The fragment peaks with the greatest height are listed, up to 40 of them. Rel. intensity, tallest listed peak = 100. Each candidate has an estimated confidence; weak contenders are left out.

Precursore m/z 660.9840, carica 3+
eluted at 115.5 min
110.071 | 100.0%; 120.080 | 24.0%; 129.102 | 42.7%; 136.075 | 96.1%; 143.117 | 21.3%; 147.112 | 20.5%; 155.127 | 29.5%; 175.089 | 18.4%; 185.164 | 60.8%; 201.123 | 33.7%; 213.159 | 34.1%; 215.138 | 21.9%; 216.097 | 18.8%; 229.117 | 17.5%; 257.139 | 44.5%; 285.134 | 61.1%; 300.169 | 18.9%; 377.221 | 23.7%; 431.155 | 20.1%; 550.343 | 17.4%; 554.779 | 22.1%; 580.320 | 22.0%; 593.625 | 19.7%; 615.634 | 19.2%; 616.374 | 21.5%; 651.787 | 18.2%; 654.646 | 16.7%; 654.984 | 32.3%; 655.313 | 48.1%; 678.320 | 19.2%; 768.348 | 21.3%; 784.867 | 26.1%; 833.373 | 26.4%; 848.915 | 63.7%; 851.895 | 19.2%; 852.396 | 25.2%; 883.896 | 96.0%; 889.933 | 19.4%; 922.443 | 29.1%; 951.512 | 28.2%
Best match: HFKVDNDENEHQLSLR
Posterior probability: 0.90
Error: -7.5 ppm | Matched intensity: 36% | Source protein: Nucleophosmin (NPM1, P06748) | Position in protein: 30-45 | Protein's organism: Homo sapiens | Observed mass: 1979.930 Da | Stretches of unproven order: V4-E10, Q12-R16
Fragment matches: 110.071 (imm. H) | 120.080 (imm. F) | 257.139 (a2) | 285.134 (b2) | 377.221 (y6^2+) | 616.374 (y5) | 654.984 (p-18^3+) | 655.313 (p-17^3+) | 784.867 (y13^2+) | 848.915 (y14^2+) | 922.443 (y15^2+)

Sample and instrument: Taxonomy: Homo sapiens. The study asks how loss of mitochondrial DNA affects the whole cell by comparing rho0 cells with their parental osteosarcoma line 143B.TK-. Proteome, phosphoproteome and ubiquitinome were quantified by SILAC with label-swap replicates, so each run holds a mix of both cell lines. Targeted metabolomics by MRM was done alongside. Experimental condition: material: cells; strain: 143B.TK- and its rho0 derivative (mixed); method: SILAC labelling, Q Exactive; silac mix: rho0 cells versus parental 143B.TK- cells; fraction: pH 6. The spectra were recorded with HCD fragmentation.